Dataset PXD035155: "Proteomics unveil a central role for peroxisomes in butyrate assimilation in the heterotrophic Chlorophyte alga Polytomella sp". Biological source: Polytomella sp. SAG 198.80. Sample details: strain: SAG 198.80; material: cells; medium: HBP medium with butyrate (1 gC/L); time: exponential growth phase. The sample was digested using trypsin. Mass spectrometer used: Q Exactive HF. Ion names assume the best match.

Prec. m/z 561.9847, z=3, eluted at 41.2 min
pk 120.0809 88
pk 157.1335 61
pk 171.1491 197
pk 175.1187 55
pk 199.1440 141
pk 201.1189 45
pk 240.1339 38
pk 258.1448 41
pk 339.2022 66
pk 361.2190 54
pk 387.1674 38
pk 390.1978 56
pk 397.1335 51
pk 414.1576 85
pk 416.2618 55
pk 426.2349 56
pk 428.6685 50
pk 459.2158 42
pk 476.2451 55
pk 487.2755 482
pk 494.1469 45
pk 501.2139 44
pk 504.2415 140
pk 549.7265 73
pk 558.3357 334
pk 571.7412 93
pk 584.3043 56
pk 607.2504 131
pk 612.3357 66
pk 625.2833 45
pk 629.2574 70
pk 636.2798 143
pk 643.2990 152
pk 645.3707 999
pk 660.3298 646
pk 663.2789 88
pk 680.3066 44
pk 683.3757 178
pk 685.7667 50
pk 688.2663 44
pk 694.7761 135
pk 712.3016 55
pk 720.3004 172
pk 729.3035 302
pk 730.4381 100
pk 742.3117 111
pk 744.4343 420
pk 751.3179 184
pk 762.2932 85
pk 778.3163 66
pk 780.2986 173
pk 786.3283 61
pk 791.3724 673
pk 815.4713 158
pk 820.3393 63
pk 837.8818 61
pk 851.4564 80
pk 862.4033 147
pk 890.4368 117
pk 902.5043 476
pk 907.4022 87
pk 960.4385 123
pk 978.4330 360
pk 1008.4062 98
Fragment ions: 171.1491 a2 | 175.1187 y1 | 199.1440 b2 | 240.1339 internal-AVS-H2O | 258.1448 internal-AVS | 416.2618 y3 | 558.3357 y5 | 612.3357 b6 | 645.3707 y6 | 683.3757 b7 | 744.4343 y7 | 815.4713 y8 | 851.4564 b9-H2O | 902.5043 y9
Best match: VVGQDLAVSAVSAAIQR
P(correct): 99%
Other possibilities: none close
Modifications: none
Elemental formula: C72H126N22O24
Monoisotopic mass: 1682.9315 Da
Cleavages seen: 10 of 16
From protein: Uncharacterized protein (PPAR00522_LOCUS10826, A0A7S0UX72)
Neutral mass: 1682.932 Da